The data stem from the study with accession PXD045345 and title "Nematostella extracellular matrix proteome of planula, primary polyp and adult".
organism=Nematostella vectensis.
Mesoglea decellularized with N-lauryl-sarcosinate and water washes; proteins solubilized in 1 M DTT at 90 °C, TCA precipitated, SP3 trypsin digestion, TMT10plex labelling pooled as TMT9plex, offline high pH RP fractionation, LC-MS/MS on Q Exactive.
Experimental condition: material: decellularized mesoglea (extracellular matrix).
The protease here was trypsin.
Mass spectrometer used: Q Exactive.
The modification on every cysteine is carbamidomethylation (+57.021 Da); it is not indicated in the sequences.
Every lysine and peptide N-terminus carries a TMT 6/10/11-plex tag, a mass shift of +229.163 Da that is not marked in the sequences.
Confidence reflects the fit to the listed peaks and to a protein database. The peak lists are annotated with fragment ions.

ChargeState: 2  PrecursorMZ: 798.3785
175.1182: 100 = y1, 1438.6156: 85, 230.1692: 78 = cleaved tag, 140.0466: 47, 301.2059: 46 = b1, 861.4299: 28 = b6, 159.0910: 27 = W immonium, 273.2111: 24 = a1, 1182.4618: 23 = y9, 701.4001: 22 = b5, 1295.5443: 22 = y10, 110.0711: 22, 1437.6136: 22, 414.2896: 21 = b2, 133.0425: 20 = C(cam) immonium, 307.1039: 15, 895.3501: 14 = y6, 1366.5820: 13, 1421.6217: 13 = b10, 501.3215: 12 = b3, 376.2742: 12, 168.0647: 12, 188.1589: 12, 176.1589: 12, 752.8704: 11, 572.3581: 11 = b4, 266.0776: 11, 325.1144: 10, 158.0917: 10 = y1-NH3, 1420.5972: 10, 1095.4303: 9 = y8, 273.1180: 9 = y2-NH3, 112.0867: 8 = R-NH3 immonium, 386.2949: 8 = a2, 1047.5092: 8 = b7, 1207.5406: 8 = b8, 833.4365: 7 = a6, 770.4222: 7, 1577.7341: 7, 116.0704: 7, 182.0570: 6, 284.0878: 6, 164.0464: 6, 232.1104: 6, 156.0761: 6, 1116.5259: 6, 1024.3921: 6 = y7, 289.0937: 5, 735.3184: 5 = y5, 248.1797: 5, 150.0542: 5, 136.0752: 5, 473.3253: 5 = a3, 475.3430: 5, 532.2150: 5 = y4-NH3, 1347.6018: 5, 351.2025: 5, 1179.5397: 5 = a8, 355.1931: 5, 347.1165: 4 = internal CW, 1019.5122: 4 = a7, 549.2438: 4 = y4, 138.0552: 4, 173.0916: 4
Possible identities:
1. ALSAECWCVDR (prob. 0.99)
Modifications: only the fixed ones | Monoisotopic mass: 1594.7435 Da | Cleavages seen: 9 of 10 | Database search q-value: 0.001